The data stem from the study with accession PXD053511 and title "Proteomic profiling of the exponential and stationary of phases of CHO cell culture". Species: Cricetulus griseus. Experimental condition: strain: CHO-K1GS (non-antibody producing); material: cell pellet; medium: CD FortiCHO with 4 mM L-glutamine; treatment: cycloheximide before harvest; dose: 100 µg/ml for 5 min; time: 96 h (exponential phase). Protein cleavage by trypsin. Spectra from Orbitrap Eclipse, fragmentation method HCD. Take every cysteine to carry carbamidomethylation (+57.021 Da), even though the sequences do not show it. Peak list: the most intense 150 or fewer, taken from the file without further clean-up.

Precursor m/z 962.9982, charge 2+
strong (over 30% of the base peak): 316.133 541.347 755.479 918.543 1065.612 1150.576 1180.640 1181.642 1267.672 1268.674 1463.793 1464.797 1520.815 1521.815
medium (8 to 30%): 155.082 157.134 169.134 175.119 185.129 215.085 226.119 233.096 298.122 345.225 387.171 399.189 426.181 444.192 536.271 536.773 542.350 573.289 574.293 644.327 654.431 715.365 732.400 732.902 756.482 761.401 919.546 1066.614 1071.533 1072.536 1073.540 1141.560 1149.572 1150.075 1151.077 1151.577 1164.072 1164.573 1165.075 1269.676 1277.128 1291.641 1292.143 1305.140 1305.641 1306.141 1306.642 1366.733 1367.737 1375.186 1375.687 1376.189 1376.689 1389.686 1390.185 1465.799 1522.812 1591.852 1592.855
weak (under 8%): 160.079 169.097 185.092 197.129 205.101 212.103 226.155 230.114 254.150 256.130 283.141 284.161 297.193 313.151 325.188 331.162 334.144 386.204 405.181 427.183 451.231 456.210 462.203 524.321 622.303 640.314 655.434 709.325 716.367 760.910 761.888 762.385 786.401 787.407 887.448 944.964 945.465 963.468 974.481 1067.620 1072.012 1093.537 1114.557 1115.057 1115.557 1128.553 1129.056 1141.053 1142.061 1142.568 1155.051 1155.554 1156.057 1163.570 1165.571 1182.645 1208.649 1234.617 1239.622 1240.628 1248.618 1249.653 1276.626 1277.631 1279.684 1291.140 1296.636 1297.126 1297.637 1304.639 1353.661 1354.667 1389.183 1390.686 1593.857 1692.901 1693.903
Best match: MTTAGPVSDFYTLPVGIR [99%]
Mods: none | Mass error: +2.8 ppm | Bonds covered: 14 of 17 | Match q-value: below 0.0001 | Neutral mass: 1923.982 Da | Stretches of unproven order: M1-T2, P14-V15, G16-I17
Assigned peaks:
- y5, 541.35
- y11, 1267.67
- y13, 1463.79
- y13 isotope, 1464.80
- y11 isotope, 1268.67
- y14 isotope, 1521.82
- y14, 1520.82
- y9, 1065.61
- y10, 1180.64
- y8, 918.54
- y7, 755.48
- b3-H2O, 316.13
- y10 isotope, 1181.64
- y9 isotope, 1066.61
- y5 isotope, 542.35
- y14 2nd isotope, 1522.81
- y6, 654.43
- y13 2nd isotope, 1465.80
- y8 isotope, 919.55
- y13^2+, 732.40
- y13^2+ isotope, 732.90
- y11 2nd isotope, 1269.68
- y15, 1591.85
- y15 isotope, 1592.86
- y7 isotope, 756.48
- b4-H2O, 387.17
- internal PV-CO, 169.13
- y3, 345.23
- b2, 233.10
- y12, 1366.73
- y1, 175.12
- y12 isotope, 1367.74
- internal GP, 155.08
- b2-H2O, 215.09
- b5-H2O, 444.19
- internal PVSD, 399.19
- internal AGP, 226.12
- y14^2+, 760.91
- b3, 334.14
- b5, 462.20
- y6 isotope, 655.43
- internal GPV, 254.15
- y16 isotope, 1693.90
- a2, 205.10
- y10 2nd isotope, 1182.65
- internal PV, 197.13
- internal TTAG, 331.16
- y15 2nd isotope, 1593.86
- b7-H2O, 640.31
- y16, 1692.90
- y5-NH3, 524.32
- internal AGPV, 325.19
- internal PVS, 284.16
- y11-H2O, 1249.65
- y9 2nd isotope, 1067.62
- internal TAG, 230.11
- internal PVSDFY, 709.33
- internal TAG-H2O, 212.10
- b4, 405.18